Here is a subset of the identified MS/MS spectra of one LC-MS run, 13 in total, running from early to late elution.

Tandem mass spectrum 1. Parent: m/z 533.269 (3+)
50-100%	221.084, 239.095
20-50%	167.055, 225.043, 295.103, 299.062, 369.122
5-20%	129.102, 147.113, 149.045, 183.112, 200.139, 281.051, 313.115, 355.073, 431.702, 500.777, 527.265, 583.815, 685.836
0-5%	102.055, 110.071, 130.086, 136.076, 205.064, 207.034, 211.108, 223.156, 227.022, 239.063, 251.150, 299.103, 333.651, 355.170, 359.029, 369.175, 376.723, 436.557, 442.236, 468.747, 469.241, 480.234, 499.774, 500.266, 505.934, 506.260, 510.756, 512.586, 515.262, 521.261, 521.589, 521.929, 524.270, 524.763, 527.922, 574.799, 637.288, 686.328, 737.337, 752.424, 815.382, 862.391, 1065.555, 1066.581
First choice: QVGM[Oxidation]TPSEYKEGKK [90%]
Formula: C68H112N18O24S; Neutral mass: 1596.785 Da
Peak annotations: {"527.27": "p-H2O+++", "129.10": "y1-H2O", "685.84": "y12++", "583.82": "y10++", "200.14": "a2", "147.11": "y1", "524.27": "y9-H2O++", "469.24": "b5-CH4SO", "574.80": "y10-H2O++", "1065.56": "y9", "130.09": "y1-NH3", "211.11": "b2-NH3", "102.06": "imm(E)", "376.72": "y6++", "136.08": "imm(Y)", "524.76": "y9-NH3++", "752.42": "y6"}

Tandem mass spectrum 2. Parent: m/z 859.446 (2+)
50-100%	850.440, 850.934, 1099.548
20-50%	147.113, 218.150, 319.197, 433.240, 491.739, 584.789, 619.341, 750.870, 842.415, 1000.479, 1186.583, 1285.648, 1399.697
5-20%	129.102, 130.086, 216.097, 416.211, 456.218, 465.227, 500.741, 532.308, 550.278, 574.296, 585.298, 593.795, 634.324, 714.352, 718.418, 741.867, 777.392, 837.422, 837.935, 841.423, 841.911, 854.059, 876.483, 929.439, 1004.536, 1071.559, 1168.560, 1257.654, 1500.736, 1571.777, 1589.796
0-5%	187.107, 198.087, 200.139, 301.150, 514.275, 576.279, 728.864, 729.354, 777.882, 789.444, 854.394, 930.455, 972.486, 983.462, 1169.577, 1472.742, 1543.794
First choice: RTANAAEQSAVSVNTAK [99%]
Formula: C69H120N24O27; Neutral mass: 1716.877 Da
Peak annotations: {"850.93": "p-NH3++", "1099.55": "b11", "850.44": "p-H2O++", "1285.65": "b13", "619.34": "y6", "433.24": "y4", "147.11": "y1", "1000.48": "b10", "218.15": "y2", "1399.70": "b14", "1186.58": "b12", "584.79": "b12-H2O++", "319.20": "y3", "750.87": "b15++", "842.42": "b8", "491.74": "b10-H2O++", "1571.78": "b16", "714.35": "b7", "129.10": "y1-H2O", "1257.65": "y13-H2O", "1500.74": "b15", "741.87": "b15-H2O++", "532.31": "y5", "1071.56": "a11", "550.28": "b11++", "593.80": "b12++", "929.44": "b9", "216.10": "QS internal", "634.32": "b13-H2O++", "1168.56": "b12-H2O", "130.09": "y1-NH3", "500.74": "b10++", "456.22": "b9-H2O++", "1004.54": "y10", "416.21": "y4-NH3", "876.48": "y9", "465.23": "b9++", "777.39": "b16-H2O++", "777.88": "b16-NH3++", "972.49": "a10", "514.28": "b5", "1472.74": "a15", "200.14": "y2-H2O", "301.15": "SVN internal", "983.46": "b10-NH3", "187.11": "VS internal", "789.44": "y8", "198.09": "QS-H2O internal"}

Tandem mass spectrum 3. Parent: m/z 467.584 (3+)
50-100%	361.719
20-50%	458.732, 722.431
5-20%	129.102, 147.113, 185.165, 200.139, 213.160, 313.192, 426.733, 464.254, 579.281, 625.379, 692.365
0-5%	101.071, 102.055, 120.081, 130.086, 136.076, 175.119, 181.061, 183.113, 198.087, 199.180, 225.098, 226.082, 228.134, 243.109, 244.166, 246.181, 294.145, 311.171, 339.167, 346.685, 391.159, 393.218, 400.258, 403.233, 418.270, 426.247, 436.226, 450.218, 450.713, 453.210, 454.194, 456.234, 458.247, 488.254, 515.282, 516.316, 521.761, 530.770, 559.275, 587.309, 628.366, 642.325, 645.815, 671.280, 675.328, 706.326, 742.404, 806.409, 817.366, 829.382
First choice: NLIEQKDAENVK [90%]
Formula: C59H101N17O22; Neutral mass: 1399.730 Da
Peak annotations: {"129.10": "y1-H2O", "200.14": "a2", "147.11": "y1", "521.76": "y9-H2O++", "246.18": "y2", "101.07": "imm(Q)", "130.09": "y1-NH3", "587.31": "y10++", "102.06": "imm(E)", "228.13": "b2", "675.33": "y6", "530.77": "y9++"}
Apparently also in the isolation window: QNLDAM[Oxidation]VK [z=2] - b2 243.11, y3 393.22, y4 464.25, y5 579.28, y6 692.37, y7 806.41

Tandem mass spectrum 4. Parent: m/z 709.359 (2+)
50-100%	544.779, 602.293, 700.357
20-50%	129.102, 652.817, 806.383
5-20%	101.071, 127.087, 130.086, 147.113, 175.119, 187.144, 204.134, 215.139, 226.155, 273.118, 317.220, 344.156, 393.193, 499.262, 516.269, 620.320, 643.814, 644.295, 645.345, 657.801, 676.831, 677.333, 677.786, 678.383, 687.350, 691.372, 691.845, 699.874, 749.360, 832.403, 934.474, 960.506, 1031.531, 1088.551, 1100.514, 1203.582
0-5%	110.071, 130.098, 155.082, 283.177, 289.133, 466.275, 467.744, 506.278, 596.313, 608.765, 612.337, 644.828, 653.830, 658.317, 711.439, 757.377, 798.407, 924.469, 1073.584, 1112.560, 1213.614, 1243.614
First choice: LTDGPKGENLSMR [99%]
Formula: C58H100N18O21S; Neutral mass: 1416.703 Da
Peak annotations: {"544.78": "y10++", "700.36": "p-H2O++", "602.29": "y11++", "806.38": "y7", "652.82": "y12++", "175.12": "y1", "516.27": "y9++", "1203.58": "y11", "1031.53": "y9", "226.16": "PK internal", "1088.55": "y10", "620.32": "y5", "643.81": "y12-H2O++", "187.14": "a2", "934.47": "y8", "215.14": "b2", "749.36": "y6", "393.19": "y3", "127.09": "GP-CO internal", "283.18": "GPK internal", "467.74": "y8++", "155.08": "GP internal", "289.13": "y2-NH3", "1112.56": "b11", "612.34": "b6", "506.28": "y4", "798.41": "b8"}

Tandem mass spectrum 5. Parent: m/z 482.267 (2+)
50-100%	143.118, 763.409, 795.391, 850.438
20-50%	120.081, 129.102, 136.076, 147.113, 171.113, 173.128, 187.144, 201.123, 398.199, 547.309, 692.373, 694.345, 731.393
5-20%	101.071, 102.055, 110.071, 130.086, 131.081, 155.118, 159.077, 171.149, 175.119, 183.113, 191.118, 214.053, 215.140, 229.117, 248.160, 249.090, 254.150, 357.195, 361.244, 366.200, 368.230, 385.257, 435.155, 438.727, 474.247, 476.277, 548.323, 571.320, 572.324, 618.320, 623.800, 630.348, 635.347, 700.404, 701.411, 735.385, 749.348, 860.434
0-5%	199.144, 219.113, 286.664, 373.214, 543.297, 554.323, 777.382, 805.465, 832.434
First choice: LSAGSYPIR [99%]
Formula: C43H70N12O13; Neutral mass: 962.519 Da
Peak annotations: {"763.41": "y7", "850.44": "y8", "692.37": "y6", "136.08": "imm(Y)", "398.20": "b5-H2O", "201.12": "b2", "173.13": "a2", "183.11": "b2-H2O", "385.26": "y3", "635.35": "y5", "548.32": "y4", "175.12": "y1", "618.32": "y5-NH3", "254.15": "b3-H2O", "368.23": "y3-NH3", "832.43": "y8-H2O"}
Apparently also in the isolation window: AVTM[Oxidation]ADITK [z=2] - y1 147.11, b2 171.11, y2 248.16, y3 361.24, y5 547.31, y6 694.35, y7 795.39

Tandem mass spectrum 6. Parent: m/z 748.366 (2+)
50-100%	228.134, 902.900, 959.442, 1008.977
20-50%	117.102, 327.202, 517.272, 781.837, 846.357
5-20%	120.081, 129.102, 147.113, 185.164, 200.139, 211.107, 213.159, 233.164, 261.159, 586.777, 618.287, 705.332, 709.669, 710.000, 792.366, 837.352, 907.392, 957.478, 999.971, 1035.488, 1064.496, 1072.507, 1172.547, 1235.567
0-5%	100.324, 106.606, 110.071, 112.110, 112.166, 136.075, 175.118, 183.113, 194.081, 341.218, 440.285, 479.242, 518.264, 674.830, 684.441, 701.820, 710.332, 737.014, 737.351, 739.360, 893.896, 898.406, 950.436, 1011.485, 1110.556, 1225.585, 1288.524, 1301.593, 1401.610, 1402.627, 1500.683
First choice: FLYDGPHDEFKK [90%]
Formula: C71H98N16O20; Neutral mass: 1494.717 Da
Peak annotations: {"233.16": "a2", "618.29": "y10++", "957.48": "y8", "261.16": "b2", "120.08": "imm(F)", "1235.57": "y10", "129.10": "y1-H2O", "1072.51": "y9", "147.11": "y1", "136.08": "imm(Y)", "674.83": "y11++", "110.07": "imm(H)", "479.24": "y8++", "739.36": "p-H2O++"}
Apparently also in the isolation window: VQVILEC[Carbamidomethyl]TEHKDSGMPGTSR [z=3] - y1 175.12, b2 228.13, b3 327.20, b4 440.29, y5 517.27, y7 705.33, y8 792.37, y9 907.39, y10 1035.49, y11 1172.55, y12 1301.59, y13 1402.63

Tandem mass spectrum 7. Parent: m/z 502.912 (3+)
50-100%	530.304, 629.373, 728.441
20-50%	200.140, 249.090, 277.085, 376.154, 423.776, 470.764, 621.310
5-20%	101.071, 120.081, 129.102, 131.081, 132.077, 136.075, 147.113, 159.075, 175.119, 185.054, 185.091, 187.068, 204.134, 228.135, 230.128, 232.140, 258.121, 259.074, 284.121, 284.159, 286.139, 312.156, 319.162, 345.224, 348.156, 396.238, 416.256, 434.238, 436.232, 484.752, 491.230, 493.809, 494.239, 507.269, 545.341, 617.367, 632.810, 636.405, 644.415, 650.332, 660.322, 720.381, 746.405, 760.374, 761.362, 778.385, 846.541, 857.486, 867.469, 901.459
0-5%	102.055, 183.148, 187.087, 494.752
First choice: NQDNEDFVEKLR [90%]
Formula: C63H99N19O24; Neutral mass: 1505.714 Da
Peak annotations: {"200.14": "y3-NH3++", "120.08": "imm(F)", "175.12": "y1", "545.34": "y4", "101.07": "imm(Q)", "632.81": "y10++", "644.42": "y5", "396.24": "y6++", "102.06": "imm(E)"}
Apparently also in the isolation window: M[Oxidation]EVVNALGR [z=2] - y2 232.14, b2 277.09, y3 345.22, b3 376.15, y5 530.30, y6 629.37, y7 728.44, y8 857.49

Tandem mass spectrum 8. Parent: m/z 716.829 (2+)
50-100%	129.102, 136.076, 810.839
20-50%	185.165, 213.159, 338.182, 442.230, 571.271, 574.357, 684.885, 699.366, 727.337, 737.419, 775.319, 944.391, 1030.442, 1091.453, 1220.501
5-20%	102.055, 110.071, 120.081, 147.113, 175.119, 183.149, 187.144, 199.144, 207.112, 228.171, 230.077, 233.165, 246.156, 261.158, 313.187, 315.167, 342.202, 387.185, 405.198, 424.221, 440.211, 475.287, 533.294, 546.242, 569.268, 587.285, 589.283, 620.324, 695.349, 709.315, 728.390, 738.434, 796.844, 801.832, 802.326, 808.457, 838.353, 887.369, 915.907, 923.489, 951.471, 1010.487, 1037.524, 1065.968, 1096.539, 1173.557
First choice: IVEFGC[Carbamidomethyl]GTGSYSR [99%]
Formula: C61H93N17O21S; Neutral mass: 1431.643 Da
Peak annotations: {"136.08": "imm(Y)", "185.17": "a2", "944.39": "y9", "1220.50": "y11", "213.16": "b2", "1091.45": "y10", "727.34": "y7", "342.20": "b3", "887.37": "y8", "120.08": "imm(F)", "175.12": "y1", "569.27": "y5", "102.06": "imm(E)"}
Apparently also in the isolation window: KADGSSYEANC[Carbamidomethyl]ATHGAPLGGDAYVNTIK [z=4] - y1 147.11, b3 315.17, y4 475.29, y5 574.36, b7 709.32, y6 737.42, y7 808.46, b8 838.35, y8 923.49, y10 1037.52

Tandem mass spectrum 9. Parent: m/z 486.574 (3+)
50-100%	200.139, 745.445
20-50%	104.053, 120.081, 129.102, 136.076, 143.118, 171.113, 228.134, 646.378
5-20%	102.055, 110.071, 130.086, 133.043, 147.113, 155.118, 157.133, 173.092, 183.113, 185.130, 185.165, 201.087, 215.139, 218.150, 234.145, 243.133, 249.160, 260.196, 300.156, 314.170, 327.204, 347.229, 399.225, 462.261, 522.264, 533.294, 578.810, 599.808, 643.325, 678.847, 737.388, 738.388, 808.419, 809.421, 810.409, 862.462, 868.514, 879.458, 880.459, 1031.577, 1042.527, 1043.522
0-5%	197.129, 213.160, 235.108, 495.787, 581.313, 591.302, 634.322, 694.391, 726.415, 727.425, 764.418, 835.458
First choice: AGMPEHAFIDLEK [90%]
Formula: C65H100N16O20S; Neutral mass: 1456.700 Da
Peak annotations: {"129.10": "y1-H2O", "104.05": "imm(M)", "120.08": "imm(F)", "147.11": "y1", "599.81": "y10++", "130.09": "y1-NH3", "102.06": "imm(E)", "110.07": "imm(H)", "835.46": "y7", "591.30": "y10-NH3++", "764.42": "y6"}
Apparently also in the isolation window: VAELYAAFEKDAK [z=3] - b2 171.11, y2 218.15, b3 300.16, y6 737.39, y7 808.42, y8 879.46, y9 1042.53

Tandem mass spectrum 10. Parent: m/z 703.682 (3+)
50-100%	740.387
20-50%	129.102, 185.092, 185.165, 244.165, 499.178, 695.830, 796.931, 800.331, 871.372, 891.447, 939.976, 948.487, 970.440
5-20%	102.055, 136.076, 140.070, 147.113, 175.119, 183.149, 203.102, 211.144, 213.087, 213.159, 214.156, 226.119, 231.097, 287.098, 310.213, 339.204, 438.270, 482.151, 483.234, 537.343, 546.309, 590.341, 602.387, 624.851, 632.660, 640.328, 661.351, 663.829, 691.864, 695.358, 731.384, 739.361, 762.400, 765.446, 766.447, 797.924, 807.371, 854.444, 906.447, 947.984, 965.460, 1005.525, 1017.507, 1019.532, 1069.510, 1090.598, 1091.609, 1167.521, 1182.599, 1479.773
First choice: ETGNDLPSLYKETSEGGLAK [99%]
Formula: C90H145N23O35; Neutral mass: 2108.024 Da
Peak annotations: {"740.39": "y14++", "129.10": "y1-H2O", "499.18": "b5-H2O", "939.98": "y18++", "891.45": "y9", "796.93": "y15++", "213.09": "b2-H2O", "147.11": "y1", "136.08": "imm(Y)", "203.10": "a2", "854.44": "y16++", "1019.53": "y10", "1182.60": "y11", "287.10": "GND internal", "102.06": "a1", "762.40": "y8", "661.35": "y7", "691.86": "y13++", "1479.77": "y14", "731.38": "y14-H2O++", "231.10": "b2"}
Apparently also in the isolation window: GAPIVVAGGYGM[Oxidation]GSR [z=2] - y1 175.12, b3 226.12, b4 339.20, b5 438.27, b6 537.34, y8 800.33, y9 871.37, y10 970.44, y11 1069.51

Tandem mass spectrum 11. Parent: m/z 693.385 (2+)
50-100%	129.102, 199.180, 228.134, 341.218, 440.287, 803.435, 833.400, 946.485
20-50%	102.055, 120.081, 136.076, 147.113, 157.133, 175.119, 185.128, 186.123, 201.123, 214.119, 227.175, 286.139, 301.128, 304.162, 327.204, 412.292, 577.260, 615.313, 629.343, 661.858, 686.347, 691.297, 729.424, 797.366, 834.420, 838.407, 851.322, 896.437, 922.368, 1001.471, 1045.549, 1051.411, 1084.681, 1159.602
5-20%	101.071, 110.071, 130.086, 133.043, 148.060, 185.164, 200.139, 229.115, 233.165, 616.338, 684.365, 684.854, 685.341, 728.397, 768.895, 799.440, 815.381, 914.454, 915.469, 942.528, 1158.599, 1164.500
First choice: ILNVLGSDNKLAE [90%]
Formula: C60H104N16O21; Neutral mass: 1384.755 Da
Peak annotations: {"341.22": "b3", "833.40": "y8", "199.18": "a2", "946.49": "y9", "440.29": "b4", "227.18": "b2", "1045.55": "y10", "1159.60": "y11", "102.06": "imm(E)", "327.20": "LNV internal", "412.29": "a4", "148.06": "y1"}
Apparently also in the isolation window: VGEEAVETVIEAC[Carbamidomethyl]NGTDER [z=3] - y1 175.12, b3 286.14, y2 304.16, y5 577.26, y6 691.30, b8 815.38, y8 922.37, y9 1051.41, y10 1164.50

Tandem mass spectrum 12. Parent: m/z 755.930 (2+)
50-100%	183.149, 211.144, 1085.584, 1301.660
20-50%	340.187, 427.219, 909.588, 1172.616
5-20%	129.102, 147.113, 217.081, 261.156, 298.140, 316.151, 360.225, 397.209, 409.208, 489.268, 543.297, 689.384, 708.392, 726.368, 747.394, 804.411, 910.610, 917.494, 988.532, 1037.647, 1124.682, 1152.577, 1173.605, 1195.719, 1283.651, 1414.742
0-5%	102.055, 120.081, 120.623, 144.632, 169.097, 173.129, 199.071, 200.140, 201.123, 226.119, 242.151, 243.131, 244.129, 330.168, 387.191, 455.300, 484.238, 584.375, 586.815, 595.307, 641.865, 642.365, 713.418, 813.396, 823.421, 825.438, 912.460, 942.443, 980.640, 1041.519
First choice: DTVASGAPINAILLR [90%]
Formula: C66H115N19O21; Neutral mass: 1509.845 Da
Peak annotations: {"909.59": "y8", "1124.68": "y11", "1037.65": "y10", "1195.72": "y12", "298.14": "b3-H2O", "217.08": "b2", "316.15": "b3", "980.64": "y9", "199.07": "b2-H2O", "387.19": "b4", "455.30": "y8++"}

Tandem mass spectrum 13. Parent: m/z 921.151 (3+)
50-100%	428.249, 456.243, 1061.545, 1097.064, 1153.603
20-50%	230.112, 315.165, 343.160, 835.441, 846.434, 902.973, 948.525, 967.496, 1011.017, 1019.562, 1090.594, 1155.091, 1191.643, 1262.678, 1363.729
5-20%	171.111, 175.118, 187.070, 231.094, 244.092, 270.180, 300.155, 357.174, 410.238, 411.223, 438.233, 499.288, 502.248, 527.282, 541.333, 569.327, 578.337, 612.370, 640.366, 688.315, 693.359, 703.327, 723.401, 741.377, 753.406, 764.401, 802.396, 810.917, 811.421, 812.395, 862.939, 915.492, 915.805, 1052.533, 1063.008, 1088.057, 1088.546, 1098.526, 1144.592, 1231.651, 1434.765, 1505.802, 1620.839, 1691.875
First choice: IGEGVIATSELADAATATAAIAADKFQR [99%]
Formula: C119H197N33O42; Neutral mass: 2760.431 Da
Peak annotations: {"1097.06": "y22++", "1153.60": "y23++", "1061.55": "y21++", "428.25": "a5", "456.24": "b5", "1011.02": "y20++", "343.16": "GEGV internal", "835.44": "y7", "1191.64": "y11", "1019.56": "y9", "846.43": "y17++", "1363.73": "y13", "902.97": "y18++", "967.50": "y19++", "1090.59": "y10", "1262.68": "y12", "315.17": "ADK internal", "948.53": "y8", "244.09": "GEG internal", "357.17": "b4", "569.33": "b6", "541.33": "a6", "1434.77": "y14", "764.40": "y6", "811.42": "y16++ iso1", "640.37": "b7", "438.23": "b5-H2O", "1088.55": "y22-NH3++", "810.92": "y16++", "171.11": "b2", "300.16": "b3", "270.18": "GVI internal", "753.41": "y15++", "578.34": "y4", "1088.06": "y22-H2O++", "1144.59": "y23-H2O++", "1620.84": "y16", "1691.88": "y17", "1505.80": "y15", "1052.53": "y21-H2O++", "693.36": "y5", "187.07": "GE internal", "802.40": "y16-NH3++", "723.40": "b8-H2O", "1231.65": "y25++", "612.37": "a7", "175.12": "y1"}

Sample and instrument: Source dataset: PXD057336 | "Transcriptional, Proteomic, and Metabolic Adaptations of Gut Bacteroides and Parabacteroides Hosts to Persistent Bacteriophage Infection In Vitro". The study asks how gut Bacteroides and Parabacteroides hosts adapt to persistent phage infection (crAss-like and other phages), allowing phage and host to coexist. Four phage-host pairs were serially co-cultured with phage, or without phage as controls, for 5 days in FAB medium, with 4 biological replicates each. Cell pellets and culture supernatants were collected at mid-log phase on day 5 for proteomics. The protein sample was treated with trypsin for digestion. Instrument = Orbitrap Exploris 480; fragmentation = HCD.